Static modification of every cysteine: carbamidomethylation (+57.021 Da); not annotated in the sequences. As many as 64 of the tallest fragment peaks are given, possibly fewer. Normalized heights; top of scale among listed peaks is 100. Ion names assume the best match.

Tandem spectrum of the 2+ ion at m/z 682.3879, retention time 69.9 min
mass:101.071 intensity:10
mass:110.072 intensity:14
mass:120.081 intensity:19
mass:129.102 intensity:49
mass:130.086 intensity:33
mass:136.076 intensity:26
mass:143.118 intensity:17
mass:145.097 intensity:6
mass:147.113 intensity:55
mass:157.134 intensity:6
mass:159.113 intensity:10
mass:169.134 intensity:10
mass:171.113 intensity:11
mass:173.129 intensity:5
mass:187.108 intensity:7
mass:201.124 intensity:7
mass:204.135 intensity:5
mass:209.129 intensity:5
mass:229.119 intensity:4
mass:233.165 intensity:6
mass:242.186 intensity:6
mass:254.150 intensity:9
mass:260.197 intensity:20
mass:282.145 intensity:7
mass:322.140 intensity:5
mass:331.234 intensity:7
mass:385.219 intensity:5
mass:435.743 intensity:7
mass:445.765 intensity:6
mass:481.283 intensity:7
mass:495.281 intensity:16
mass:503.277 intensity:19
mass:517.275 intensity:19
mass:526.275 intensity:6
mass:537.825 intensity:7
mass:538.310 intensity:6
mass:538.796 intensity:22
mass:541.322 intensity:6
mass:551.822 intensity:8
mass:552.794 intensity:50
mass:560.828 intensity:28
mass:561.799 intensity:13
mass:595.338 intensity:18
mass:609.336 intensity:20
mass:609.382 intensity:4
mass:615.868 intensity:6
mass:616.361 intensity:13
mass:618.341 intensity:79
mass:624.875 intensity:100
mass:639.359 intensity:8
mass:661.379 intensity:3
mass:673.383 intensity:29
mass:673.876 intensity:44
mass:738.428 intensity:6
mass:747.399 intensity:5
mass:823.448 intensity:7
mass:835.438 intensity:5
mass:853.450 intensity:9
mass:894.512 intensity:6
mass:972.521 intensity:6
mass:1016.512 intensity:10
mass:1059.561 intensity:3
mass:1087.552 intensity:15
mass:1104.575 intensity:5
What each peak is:
129.102: y1-H2O
130.086: y1-NH3
136.076: immonium Y
147.113: y1
201.124: a2
229.119: b2
242.186: y2-H2O
260.197: y2
322.140: internal-SYA
331.234: y3
385.219: b3
435.743: b7++
517.275: b8++
541.322: b4
552.794: b9++
609.336: b10++
615.868: y10-H2O++
616.361: y10-NH3++
624.875: y10++
673.383: precursor-H2O++
673.876: precursor-NH3++
853.450: b7-NH3
1016.512: b8-NH3
1087.552: b9-NH3
1104.575: b9
Leading candidate: DLRREISYAIK
Probability: 99%
Modifications: none | Calculated monoisotopic mass: 1362.7619 Da | Error: -0.5 ppm | Intensity explained: 56% | Bond coverage: 8 of 10 | Protein: Dynamin-2 (Dnm2, P39054) | Residues: 383-393 | Precursor neutral mass: 1362.761 Da

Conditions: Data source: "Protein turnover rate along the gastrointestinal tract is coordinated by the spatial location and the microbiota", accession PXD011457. The sample is from Mus musculus. Recorded for this sample: fraction: SAX fraction pH 11. Proteins were subjected to digestion with trypsin. Fragmentation used: HCD.